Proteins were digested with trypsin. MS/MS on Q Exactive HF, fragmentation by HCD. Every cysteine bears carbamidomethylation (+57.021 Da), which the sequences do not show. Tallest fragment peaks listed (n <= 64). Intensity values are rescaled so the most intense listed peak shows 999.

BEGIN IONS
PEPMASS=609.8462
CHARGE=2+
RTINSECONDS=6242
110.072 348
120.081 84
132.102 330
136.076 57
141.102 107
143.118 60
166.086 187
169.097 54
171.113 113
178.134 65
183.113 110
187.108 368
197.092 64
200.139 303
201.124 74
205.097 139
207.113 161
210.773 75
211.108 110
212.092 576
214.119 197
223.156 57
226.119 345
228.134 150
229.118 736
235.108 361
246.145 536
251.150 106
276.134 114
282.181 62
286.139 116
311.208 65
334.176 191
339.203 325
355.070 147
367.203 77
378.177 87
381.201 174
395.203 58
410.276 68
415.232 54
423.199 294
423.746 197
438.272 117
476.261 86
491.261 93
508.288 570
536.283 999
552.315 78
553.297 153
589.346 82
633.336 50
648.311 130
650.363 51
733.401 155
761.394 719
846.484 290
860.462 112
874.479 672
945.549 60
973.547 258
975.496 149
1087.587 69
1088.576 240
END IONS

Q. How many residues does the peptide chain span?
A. A total of 11 residues.

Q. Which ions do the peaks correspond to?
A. 132.102 y(1) +L, 246.145 y(2) +N, 171.113 b(2) +IG, 286.139 b(3) +D, 536.283 b(5) +LH, 633.336 b(6) +P, 761.394 b(7) +Q, 381.201 b(7)^2+, 874.479 b(8) +I, 973.547 b(9) +V, 1087.587 b(10) +N, 228.134 y(2)-18, 229.118 y(2)-17, 1088.576 y(10)-17, 143.118 a(2), 508.288 a(5), 733.401 a(7), 846.484 a(8), 945.549 a(9), 214.119 int(VN), 223.156 int(LH-28), 226.119 int(PQ), 251.150 int(LH), 339.203 int(PQI), 423.199 int(GDLH), 438.272 int(PQIV), 476.261 int(LHPQ), 552.315 int(PQIVN), 110.072 H immonium

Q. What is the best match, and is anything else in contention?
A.
1. IGDLHPQIVNL: 0.98